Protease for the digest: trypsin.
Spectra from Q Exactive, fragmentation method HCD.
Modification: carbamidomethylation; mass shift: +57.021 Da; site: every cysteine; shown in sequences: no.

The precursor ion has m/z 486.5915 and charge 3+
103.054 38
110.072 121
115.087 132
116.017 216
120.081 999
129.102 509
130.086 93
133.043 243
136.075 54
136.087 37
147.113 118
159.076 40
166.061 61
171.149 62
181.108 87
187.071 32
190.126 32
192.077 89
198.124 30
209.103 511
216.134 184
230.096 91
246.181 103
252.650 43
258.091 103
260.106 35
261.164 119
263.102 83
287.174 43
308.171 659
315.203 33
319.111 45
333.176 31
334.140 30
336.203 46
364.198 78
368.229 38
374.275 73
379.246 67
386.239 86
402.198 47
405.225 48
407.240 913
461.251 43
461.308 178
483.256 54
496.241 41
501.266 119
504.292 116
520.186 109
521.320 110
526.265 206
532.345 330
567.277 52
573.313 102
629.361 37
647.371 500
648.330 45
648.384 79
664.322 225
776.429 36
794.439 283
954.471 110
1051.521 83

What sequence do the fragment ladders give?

For the precursor at m/z 486.5915 in charge state 3+, the neutral mass is 1456.753 Da.

From a start of water plus a proton (19.018), the y ions read from the C-terminal end:
y1 147.113: +128.095 = K
y2 246.181: +99.068 = V
y3 374.275: +128.094 = K
y4 461.308: +87.033 = S
y5 532.345: +71.037 = A
y6 647.371: +115.026 = D
y7 794.439: +147.068 = F
y8 954.471: +160.032 = C(+57.02)
y9 1051.521: +97.050 = P
Delta mass, final y ion to intact peptide (MH+): 406.24 = a stretch of undetermined residues

Here is the b series, read from the N-terminus and starting from a proton (1.007):
b2 209.103: +208.096 = possibly A + H (order not shown)
b3 308.171: +99.068 = V
b4 407.240: +99.069 = V
b5 504.292: +97.052 = P
b6 664.322: +160.030 = C(+57.02)

Reading, N- to C-terminus: [gap 208.096]VVPCFDASKVK (unresolved stretches are given as masses).

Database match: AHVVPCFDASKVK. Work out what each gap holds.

- AH: calculated 208.096, observed 208.096
Total: 1456.750 Da calculated, 1456.753 Da from the precursor.

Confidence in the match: 0.99
Interpreted peaks: 110.072: imm(H), 120.081: imm(F), 129.102: y(1)-H2O, 130.086: y(1)-NH3, 133.043: imm(C(cam)), 147.113: y(1), 159.076: int(AS), 181.108: a(2), 187.071: int(DA), 198.124: int(SK-H2O), 209.103: b(2), 216.134: int(SK), 230.096: int(PC-CO), 246.181: y(2), 252.650: b(5) 2+, 258.091: int(PC), 263.102: int(FD), 287.174: int(ASK), 308.171: b(3), 315.203: int(SKV), 334.140: int(FDA), 336.203: int(HVV), 374.275: y(3), 379.246: a(4), 386.239: int(ASKV), 402.198: int(DASK), 407.240: b(4), 461.308: y(4), 504.292: b(5), 520.186: int(PCFD), 526.265: y(9) 2+, 532.345: y(5), 629.361: y(6)-H2O, 647.371: y(6), 664.322: b(6), 776.429: y(7)-H2O, 794.439: y(7), 954.471: y(8), 1051.521: y(9)